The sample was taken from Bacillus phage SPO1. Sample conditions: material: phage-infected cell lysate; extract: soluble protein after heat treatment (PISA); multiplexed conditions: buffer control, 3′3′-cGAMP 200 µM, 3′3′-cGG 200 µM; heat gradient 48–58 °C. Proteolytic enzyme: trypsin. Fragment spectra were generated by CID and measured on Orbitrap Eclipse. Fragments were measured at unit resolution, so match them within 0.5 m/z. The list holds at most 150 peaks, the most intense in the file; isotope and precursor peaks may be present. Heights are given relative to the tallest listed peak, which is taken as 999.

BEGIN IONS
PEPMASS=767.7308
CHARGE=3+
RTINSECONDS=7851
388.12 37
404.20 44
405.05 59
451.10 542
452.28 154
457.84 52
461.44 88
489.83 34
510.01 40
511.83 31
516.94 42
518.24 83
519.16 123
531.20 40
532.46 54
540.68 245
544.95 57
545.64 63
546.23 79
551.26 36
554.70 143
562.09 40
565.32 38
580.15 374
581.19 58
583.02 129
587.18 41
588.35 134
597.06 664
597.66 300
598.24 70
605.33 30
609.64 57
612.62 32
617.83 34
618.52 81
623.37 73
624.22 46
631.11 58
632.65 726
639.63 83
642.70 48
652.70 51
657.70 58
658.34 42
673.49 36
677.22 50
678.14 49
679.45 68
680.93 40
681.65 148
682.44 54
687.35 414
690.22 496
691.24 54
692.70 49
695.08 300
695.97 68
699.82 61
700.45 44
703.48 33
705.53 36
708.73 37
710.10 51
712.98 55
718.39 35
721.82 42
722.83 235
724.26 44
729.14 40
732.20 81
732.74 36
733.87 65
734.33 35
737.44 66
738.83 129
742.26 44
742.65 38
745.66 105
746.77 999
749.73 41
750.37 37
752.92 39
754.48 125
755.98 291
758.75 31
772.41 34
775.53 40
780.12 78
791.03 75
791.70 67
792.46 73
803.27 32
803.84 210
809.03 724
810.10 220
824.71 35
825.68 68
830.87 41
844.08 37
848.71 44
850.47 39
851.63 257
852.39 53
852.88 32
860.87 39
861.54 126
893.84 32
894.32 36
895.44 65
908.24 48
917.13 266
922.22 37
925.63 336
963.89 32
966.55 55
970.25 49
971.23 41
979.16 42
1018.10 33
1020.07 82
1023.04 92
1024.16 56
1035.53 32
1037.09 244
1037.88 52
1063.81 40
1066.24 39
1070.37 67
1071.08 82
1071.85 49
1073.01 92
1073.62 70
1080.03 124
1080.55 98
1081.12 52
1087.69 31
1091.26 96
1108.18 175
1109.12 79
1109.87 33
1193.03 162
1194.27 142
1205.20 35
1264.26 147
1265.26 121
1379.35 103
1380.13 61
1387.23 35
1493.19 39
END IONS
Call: [+304.2071]-VNFDNEGIADINDEK[+304.2071] (very strong, 99%)
Modifications: a TMTpro tag on the N-terminus and a TMTpro tag on K15 | Elemental formula: C87[13C]14H159N21[15N]4O35 | Calculated monoisotopic mass: 2300.1782 Da | Mass error: -3.3 ppm | Intensity explained: 50% | Backbone bonds with an ion: 10 of 14 | Protein's organism: Bacillus phage | Order not shown by the fragments: V1-D4, N5-E6
Labelled peaks:
451.10: y1
452.28: y1 isotope
461.44: y5 2+
519.16: y6 2+
540.68: b7 2+
554.70: y7 2+
580.15: y2
581.19: y2 isotope
597.06: b8 2+
632.65: b9 2+
639.63: y9 2+
690.22: b10 2+
695.08: y3
695.97: y3 isotope
746.77: b11 2+
780.12: b4
803.84: b12 2+
809.03: y4
810.10: y4 isotope
861.54: b13 2+
922.22: y5
925.63: b14 2+
1023.04: b6
1024.16: b6 isotope
1037.09: y6
1091.26: y7-NH3
1108.18: y7
1109.12: y7 isotope
1264.26: b9
1265.26: b9 isotope
1379.35: b10